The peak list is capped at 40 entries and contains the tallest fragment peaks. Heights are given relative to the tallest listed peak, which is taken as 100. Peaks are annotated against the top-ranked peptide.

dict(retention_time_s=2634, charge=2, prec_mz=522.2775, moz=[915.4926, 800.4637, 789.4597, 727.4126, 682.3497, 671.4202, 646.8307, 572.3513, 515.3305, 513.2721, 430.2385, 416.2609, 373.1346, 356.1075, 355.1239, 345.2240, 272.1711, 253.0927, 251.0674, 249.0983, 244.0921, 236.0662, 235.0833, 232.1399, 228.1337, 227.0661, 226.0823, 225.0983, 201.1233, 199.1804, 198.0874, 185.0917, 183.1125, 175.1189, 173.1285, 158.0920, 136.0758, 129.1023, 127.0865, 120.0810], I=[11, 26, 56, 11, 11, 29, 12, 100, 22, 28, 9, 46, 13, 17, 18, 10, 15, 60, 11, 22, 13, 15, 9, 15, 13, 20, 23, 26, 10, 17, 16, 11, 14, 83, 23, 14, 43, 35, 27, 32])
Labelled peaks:
mz,ion
175.12,y1 +R
232.14,y2 +G
345.22,y3 +L
416.26,y4 +A
515.33,y5 +V
572.35,y6 +G
671.42,y7 +V
800.46,y8 +E
915.49,y9 +D
244.09,b2 +QD
373.13,b3 +E
158.09,y1-NH3
226.08,b2-H2O
227.07,b2-NH3
355.12,b3-H2O
356.11,b3-NH3
513.27,prec-H2O^2
228.13,int. GVA
Candidates:
#1 QDEVGVALGR (99%)
Modifications: none | Molecular formula: C43H74N14O16 | Monoisotopic mass: 1042.5407 Da | Precursor error: -0.3 ppm | Matched intensity: 51% | Bonds covered: 9 of 9 | Taxon: Salpingoeca rosetta | Neutral mass: 1042.540 Da | Residues the ladder does not order: none

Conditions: The study examines the function and protein binding partners of the bacterial sulfonolipid IOR-1A, an inhibitor of rosette formation in the choanoflagellate Salpingoeca rosetta. Synthetic photoaffinity IOR probes were applied to live cells or lysates of S. rosetta and of the bacteria Algoriphagus machipongonensis and Echinicola pacifica. After UV crosslinking, probe-bound proteins were enriched and identified by chemical proteomics. Enzymatic digestion was performed using trypsin.